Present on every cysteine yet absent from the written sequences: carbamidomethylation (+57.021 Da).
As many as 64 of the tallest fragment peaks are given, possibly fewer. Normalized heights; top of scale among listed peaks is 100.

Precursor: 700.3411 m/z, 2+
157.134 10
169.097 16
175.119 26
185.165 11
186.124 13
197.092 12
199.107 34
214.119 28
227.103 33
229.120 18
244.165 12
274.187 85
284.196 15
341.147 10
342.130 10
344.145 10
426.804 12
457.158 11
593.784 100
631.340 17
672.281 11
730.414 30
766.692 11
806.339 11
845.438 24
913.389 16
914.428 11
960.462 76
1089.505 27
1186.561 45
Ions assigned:
y1 175.119
y2 274.187
y5 631.340
y6 730.414
y7 845.438
y8 960.462
y9 1089.505
y10 1186.561
y10(2+) 593.784
b2 214.119
b2-NH3 197.092
a2 186.124
int. PE-CO 199.107
int. PE 227.103
int. NPE 341.147
int. PEN[Deamidated] 342.130
int. EDV 344.145
int. PEN[Deamidated]D 457.158
Ranking: {"VNPEN[Deamidated]DVIEDVR": "99%"}
Modified residues: deamidation on N5; Cleavages seen: 8 of 11; Measured neutral mass: 1398.668 Da; Order taken from the database: V1-N2, I8-D10

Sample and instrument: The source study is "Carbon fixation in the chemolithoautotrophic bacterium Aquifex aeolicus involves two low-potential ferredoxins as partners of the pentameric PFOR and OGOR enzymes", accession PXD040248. The sample material stems from Aquifex aeolicus. The sample: strain: VF5; material: cells; medium: SME mineral medium with thiosulfate under H2/CO2; time: late exponential phase; extract: total protein extract (5% SDS), S-Trap digestion. Protease used: trypsin. For these measurements the instrument was Q Exactive and fragmentation was done by HCD.